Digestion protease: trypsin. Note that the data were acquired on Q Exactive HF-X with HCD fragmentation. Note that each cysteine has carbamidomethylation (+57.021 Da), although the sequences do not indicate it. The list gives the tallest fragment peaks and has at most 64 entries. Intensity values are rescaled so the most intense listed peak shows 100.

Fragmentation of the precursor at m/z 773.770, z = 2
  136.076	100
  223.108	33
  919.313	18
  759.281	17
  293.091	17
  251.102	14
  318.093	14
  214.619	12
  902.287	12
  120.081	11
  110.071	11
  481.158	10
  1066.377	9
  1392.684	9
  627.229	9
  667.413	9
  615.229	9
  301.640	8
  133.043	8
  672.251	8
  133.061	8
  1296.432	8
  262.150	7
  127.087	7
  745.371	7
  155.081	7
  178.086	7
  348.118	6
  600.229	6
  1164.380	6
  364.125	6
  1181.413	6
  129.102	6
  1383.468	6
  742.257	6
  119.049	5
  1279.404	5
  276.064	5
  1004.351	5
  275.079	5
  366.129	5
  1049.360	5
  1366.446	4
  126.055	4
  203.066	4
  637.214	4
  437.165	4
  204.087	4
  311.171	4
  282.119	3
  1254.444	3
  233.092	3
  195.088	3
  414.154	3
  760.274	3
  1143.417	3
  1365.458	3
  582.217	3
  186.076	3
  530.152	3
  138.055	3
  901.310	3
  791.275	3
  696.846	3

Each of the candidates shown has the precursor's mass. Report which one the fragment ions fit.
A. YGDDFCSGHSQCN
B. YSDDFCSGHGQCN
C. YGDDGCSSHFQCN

Option: B; peptide: YSDDFCSGHGQCN. Match counts for b and y ions: 5 for A, 14 for B and 4 for C.

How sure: 99%
Assigned peaks: 133.061 y1 | 293.091 y2 | 615.229 y5 | 672.251 y6 | 759.281 y7 | 919.313 y8 | 1066.377 y9 | 1181.413 y10 | 1296.432 y11 | 1383.468 y12 | 251.102 b2 | 366.129 b3 | 481.158 b4 | 1254.444 b11 | 275.079 y2-H2O | 276.064 y2-NH3 | 742.257 y7-NH3 | 901.310 y8-H2O | 902.287 y8-NH3 | 1049.360 y9-NH3 | 1164.380 y10-NH3 | 1279.404 y11-NH3 | 1365.458 y12-H2O | 1366.446 y12-NH3 | 233.092 b2-H2O | 348.118 b3-H2O | 223.108 a2 | 195.088 internal GH | 203.066 internal SD | 282.119 internal SGH | 318.093 internal SDD | 110.071 imm(H) | 120.081 imm(F) | 133.043 imm(C(cam)) | 136.076 imm(Y)